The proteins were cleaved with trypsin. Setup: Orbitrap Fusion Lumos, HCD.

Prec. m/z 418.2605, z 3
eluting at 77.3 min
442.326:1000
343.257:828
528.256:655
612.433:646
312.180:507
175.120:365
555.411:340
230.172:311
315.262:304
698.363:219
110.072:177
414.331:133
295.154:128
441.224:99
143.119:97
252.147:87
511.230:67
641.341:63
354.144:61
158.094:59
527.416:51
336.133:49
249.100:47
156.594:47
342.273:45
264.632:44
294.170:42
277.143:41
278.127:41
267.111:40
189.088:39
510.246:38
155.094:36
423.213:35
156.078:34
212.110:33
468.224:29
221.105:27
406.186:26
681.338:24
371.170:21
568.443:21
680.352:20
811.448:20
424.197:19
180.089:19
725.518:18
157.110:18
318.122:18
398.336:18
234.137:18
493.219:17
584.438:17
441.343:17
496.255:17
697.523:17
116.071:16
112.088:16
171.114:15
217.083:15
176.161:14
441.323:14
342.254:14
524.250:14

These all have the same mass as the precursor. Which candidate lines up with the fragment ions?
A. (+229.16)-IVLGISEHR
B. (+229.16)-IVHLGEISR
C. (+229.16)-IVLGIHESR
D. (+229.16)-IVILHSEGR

A, which is (+229.16)-IVLGISEHR. b and y ion matches: 14 for A, 4 for B, 11 for C and 6 for D.

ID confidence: 99%
Fragment matches: 175.12: y1 +R | 312.18: y2 +H | 156.59: y2^2 | 441.22: y3 +E | 528.26: y4 +S | 264.63: y4^2 | 641.34: y5 +I | 698.36: y6 +G | 811.45: y7 +L | 343.26: b1 +(+229.16)-I | 442.33: b2 +V | 555.41: b3 +L | 612.43: b4 +G | 725.52: b5 +I | 157.11: y1-H2O | 158.09: y1-NH3 | 294.17: y2-H2O | 295.15: y2-NH3 | 423.21: y3-H2O | 424.20: y3-NH3 | 212.11: y3-H2O^2 | 510.25: y4-H2O | 511.23: y4-NH3 | 680.35: y6-H2O | 681.34: y6-NH3 | 315.26: a1 | 414.33: a2 | 527.42: a3 | 584.44: a4 | 697.52: a5 | 143.12: internal-LG-CO | 171.11: internal-LG | 189.09: internal-SE-CO | 217.08: internal-SE | 249.10: internal-EH-H2O | 267.11: internal-EH | 336.13: internal-SEH-H2O | 354.14: internal-SEH | 110.07: Imm-H | 112.09: Imm-R-NH3 | 230.17: whole tag